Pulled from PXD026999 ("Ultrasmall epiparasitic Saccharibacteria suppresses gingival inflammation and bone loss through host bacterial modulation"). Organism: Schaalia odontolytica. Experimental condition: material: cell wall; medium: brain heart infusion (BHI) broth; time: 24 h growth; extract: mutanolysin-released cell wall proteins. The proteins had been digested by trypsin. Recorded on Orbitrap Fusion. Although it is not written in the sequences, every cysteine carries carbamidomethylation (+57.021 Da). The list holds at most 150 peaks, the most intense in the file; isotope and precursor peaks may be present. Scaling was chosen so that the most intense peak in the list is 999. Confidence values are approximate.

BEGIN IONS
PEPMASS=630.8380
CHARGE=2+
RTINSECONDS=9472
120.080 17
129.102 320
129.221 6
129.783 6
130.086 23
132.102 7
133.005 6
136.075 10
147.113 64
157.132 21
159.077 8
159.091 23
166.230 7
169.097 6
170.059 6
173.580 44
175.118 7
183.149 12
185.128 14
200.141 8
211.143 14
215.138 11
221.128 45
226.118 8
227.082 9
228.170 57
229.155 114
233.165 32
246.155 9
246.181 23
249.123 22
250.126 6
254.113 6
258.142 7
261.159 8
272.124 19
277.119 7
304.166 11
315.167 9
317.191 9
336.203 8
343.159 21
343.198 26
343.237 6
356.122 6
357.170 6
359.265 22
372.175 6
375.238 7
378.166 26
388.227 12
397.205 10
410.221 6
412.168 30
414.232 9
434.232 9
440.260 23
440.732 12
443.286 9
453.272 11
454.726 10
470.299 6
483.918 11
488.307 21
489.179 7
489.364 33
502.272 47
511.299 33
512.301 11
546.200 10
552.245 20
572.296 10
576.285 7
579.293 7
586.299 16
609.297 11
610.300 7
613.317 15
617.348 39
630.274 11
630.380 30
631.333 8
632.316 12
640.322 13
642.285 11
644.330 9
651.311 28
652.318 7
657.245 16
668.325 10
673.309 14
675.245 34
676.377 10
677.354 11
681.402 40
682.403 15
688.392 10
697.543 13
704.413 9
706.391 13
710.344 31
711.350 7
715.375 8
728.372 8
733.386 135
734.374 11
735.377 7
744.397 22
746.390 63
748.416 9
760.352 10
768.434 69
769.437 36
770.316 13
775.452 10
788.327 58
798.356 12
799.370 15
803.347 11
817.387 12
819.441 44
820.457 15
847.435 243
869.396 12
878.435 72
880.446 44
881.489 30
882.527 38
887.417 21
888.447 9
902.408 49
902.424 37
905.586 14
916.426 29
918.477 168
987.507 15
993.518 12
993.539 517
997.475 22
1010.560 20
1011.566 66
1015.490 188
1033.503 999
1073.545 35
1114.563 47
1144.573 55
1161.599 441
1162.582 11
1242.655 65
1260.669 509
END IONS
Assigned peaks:
y1 +K 147.11
y2 +V 246.18
y3 +L 359.27
y4 +E 488.31
y5 +E 617.35
y6 +E 746.39
y7 +T 847.44
y8 +A 918.48
y9 +D 1033.50
y10 +K 1161.60
b2 +VK 228.17
b3 +D 343.20
b4 +A 414.23
b5(2+) +T 258.14
b6 +E 644.33
b8 +EE 902.41
b9 +L 1015.49
b10 +V 1114.56
y1-H2O 129.10
y1-NH3 130.09
y2-NH3 229.16
y4-H2O 470.30
y10-NH3 1144.57
y10-H2O(2+) 572.30
b2-NH3 211.14
b4-NH3 397.21
b9-H2O 997.48
p 1260.67
internal KDA 315.17
internal EEL 372.18
internal TEEE 489.18
Sequence: VKDATEEELVK - 0.99
Elemental formula: C54H93N13O21
Calculated mass: 1259.6609 Da
Mass error: +0.4 ppm
Bonds covered: 10 of 10
From protein: Small ribosomal subunit protein uS13 (rpsM, A0A0V8S072)
Precursor neutral mass: 1259.661 Da